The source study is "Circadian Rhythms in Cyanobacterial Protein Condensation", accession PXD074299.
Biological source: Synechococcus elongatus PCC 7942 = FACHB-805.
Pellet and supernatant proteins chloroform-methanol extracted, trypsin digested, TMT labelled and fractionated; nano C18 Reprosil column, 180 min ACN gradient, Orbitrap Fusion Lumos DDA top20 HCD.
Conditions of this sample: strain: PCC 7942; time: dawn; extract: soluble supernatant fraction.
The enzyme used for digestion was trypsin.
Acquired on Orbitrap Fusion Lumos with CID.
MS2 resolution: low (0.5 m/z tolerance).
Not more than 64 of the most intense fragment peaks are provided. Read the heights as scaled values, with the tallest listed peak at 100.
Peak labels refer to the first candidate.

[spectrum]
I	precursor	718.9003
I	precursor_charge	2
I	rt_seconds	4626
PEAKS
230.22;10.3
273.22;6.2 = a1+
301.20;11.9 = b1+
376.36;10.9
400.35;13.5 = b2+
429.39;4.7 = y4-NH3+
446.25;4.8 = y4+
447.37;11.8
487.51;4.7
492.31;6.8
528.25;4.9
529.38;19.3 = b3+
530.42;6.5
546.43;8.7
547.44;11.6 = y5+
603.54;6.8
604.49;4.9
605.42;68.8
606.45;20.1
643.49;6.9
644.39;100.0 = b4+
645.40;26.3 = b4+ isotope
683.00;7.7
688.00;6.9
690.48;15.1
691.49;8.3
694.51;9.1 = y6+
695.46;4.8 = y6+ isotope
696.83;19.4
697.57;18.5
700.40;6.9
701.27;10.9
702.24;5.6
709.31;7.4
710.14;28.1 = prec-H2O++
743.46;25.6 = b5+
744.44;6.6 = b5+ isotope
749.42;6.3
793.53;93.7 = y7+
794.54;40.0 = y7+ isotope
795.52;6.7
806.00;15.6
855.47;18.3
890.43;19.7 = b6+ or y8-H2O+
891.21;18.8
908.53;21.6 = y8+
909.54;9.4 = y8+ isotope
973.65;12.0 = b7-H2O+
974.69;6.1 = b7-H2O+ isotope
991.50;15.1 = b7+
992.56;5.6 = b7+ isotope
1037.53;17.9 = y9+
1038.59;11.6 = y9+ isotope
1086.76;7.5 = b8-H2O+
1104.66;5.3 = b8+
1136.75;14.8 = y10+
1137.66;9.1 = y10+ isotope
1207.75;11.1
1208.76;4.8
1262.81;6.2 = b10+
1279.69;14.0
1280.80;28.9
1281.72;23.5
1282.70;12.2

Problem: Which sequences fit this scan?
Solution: {"[+229.1629]-AVEDVFTITGR": "99%"}

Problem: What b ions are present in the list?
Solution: b1, b2, b3, b4, b5, b7, b8 and b10.